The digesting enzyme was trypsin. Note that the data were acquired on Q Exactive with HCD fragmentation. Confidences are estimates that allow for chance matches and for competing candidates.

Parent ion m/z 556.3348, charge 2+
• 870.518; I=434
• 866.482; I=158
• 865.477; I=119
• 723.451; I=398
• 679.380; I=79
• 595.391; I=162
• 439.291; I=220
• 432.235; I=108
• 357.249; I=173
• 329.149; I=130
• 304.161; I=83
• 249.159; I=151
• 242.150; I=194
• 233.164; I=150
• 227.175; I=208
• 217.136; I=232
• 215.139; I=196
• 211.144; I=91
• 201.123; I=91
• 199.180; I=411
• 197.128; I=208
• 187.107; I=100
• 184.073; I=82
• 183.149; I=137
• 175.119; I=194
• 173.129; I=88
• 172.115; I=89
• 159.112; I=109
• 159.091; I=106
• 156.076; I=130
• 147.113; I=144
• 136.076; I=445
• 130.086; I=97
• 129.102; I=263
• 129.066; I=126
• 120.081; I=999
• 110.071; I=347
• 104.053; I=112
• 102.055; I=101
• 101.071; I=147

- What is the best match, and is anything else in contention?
  1. GALFQRPPLI (confidence 0.99)

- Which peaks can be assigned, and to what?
  F immonium at 120.081, y(7) at 870.518, y(6) at 723.451, y(4) at 439.291, y(2)-H2O at 227.175, b(3) at 242.150, y(5) at 595.391, a(2) at 101.071, b(2) at 129.066, int(FQR) at 432.235

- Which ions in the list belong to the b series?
  b2 and b3.

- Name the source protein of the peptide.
  H/ACA ribonucleoprotein complex subunit 4 (Nop60B, O44081), residues 176 to 185 (shared; other genes: 1).

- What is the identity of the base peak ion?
  The peak at m/z 120.081 is the ion F immonium, which here means the immonium ion of phenylalanine.